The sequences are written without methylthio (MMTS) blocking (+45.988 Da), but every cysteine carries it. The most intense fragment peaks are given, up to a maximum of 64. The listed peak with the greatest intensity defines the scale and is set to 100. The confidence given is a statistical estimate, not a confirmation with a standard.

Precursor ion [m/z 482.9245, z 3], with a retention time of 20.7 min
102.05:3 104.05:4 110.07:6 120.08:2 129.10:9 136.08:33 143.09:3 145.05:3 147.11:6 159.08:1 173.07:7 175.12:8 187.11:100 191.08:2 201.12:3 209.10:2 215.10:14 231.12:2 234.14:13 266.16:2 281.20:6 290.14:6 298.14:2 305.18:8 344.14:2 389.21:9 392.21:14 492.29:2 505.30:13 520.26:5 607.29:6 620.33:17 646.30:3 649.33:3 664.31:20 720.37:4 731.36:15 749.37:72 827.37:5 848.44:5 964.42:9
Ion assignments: {"immonium M": 104.05, "immonium H": 110.07, "immonium Y": 136.08, "y1": 175.12, "b2": 266.16, "y2": 290.14, "y3": 389.21, "y4": 520.26, "y5": 607.29, "y6-H2O": 646.30, "y6": 664.31, "y7": 827.37}
Best hit: KHAVLAYGSMVN[Deamidated]R (0.99)
Calculated monoisotopic mass: 1445.7449 Da
Error: +4.7 ppm
Neutral mass: 1445.752 Da
Stretches of unproven order: K1-H2, A3-A6

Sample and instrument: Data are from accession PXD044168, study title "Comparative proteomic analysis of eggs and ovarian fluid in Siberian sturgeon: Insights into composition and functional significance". Sample origin: Acipenser baerii. Proteins were proteolysed with trypsin. Instrument: Orbitrap Exploris 480.